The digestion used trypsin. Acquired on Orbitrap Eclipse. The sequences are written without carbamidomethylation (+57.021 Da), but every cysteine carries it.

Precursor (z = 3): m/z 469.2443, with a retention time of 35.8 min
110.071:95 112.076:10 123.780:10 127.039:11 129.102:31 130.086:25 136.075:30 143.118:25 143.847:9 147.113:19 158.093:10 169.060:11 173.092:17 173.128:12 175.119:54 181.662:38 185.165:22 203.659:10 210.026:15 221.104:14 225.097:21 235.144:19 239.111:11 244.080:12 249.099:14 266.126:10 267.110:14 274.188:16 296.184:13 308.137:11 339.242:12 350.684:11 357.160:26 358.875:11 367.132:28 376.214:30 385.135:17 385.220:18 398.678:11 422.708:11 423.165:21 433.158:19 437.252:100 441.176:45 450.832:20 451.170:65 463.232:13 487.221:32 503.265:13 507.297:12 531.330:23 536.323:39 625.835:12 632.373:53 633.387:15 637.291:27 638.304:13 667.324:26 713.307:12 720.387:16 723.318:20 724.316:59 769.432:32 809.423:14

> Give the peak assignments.
110.071 Imm-H, 175.119 y(1), 632.373 y(6), 441.176 b(4), 769.432 y(7), 376.214 y(7)-H2O++, 637.291 b(6), 531.330 y(5), 423.165 b(4)-H2O, 225.097 b(2), 385.220 y(7)++, 463.232 prec-H2O+++, 625.835 y(12)-H2O++, 308.137 b(3)-H2O, 158.093 y(1)-NH3

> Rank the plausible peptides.
HSTDPVHTATLAR
Reliability: high, 99%

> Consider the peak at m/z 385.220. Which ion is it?
What appears at m/z 385.220 is y(7)++, namely the last 7 residues (HTATLAR), charge 2+.

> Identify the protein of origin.
Putative 8-amino-7-oxononanoate synthase 2 (bioF2, P9WQ85), residues 327 to 339.